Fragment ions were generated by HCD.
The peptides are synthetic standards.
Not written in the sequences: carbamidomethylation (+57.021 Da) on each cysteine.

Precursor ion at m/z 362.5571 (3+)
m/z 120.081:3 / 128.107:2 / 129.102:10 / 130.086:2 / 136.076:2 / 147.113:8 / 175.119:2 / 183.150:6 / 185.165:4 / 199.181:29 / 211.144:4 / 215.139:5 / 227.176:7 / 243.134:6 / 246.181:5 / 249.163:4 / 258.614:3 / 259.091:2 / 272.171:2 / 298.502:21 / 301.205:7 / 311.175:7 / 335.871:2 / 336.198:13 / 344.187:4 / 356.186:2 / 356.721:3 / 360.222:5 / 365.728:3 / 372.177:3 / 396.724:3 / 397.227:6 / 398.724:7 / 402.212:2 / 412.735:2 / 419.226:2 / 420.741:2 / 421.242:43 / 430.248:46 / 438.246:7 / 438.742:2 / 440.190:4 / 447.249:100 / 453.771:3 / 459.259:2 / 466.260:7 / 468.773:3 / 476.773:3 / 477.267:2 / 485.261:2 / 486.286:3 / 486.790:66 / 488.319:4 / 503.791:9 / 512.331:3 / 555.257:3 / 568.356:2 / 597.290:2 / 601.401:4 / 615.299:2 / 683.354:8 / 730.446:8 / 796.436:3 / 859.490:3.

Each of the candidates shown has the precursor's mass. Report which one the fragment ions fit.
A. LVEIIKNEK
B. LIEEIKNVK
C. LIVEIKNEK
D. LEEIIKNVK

Candidate B, LIEEIKNVK.

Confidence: secure
Peak assignments: 129.102 y1-H2O, 130.086 y1-NH3, 147.113 y1, 199.181 a2, 215.139 int IE-CO, 227.176 b2, 243.134 int IE, 246.181 y2, 259.091 int EE, 301.205 y5(2+), 356.721 y6-H2O(2+), 360.222 y3, 365.728 y6(2+), 372.177 int IEE, 420.741 b7(2+), 421.242 y7-H2O(2+), 430.248 y7(2+), 485.261 b4, 486.790 y8(2+), 488.319 y4, 601.401 y5, 730.446 y6, 859.490 y7